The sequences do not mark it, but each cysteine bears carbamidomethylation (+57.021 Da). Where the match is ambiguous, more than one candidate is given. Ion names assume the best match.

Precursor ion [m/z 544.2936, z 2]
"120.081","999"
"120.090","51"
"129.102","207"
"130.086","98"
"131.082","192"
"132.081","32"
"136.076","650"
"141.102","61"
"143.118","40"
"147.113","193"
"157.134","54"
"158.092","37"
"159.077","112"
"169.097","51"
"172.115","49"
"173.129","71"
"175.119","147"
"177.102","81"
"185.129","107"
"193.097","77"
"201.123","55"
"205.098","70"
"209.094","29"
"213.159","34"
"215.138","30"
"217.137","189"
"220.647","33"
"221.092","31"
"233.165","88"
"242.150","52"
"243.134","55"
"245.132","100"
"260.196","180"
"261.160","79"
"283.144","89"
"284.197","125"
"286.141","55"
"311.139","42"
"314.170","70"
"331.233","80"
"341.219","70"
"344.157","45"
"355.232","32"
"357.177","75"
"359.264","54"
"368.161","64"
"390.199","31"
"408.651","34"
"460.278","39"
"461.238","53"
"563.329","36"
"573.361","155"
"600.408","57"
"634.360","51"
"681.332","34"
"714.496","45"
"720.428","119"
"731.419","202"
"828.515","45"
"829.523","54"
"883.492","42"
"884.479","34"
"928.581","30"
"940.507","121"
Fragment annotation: y1+ (147.11); y2+ (260.20); y3+ (331.23); y4+ (460.28); y5+ (573.36); y6+ (720.43); y7+ (883.49); y8+ (940.51); b2+ (205.10); b3+ (368.16); y1-H2O+ (129.10); y1-NH3+ (130.09); a2+ (177.10); internal AL-CO (157.13); internal AL (185.13); internal GY-CO (193.10); internal LE-CO (215.14); internal GY (221.09); internal FL-CO (233.17); internal LE (243.13); internal FL (261.16); internal YF-CO (283.14); internal YF (311.14); internal LEA (314.17); internal FLEA (461.24); imm. F (120.08); imm. Y (136.08)
Suggested sequence: FGYFLEALK (high)
Mods: none; Formula: C55H78N10O13; Mass error: -2.1 ppm; Matched intensity: 61%; Backbone bonds with an ion: 8 of 8; Precursor neutral mass: 1086.573 Da

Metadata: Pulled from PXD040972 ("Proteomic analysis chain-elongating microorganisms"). Cell pellets lysed by bead beating in TEAB/NaDOC/B-PER, TCA precipitation, reduction, alkylation, trypsin digestion, HLB SPE; nanoLC C18 (EASY-nLC 1200) with Q Exactive Plus Orbitrap, DDA top 10, label-free quantification. Conditions of this sample: organism: Clostridium kluyveri-dominated enrichment culture; material: cell pellet; medium: mineral medium. The enzyme used for digestion was trypsin. The experiment used HCD for fragmentation.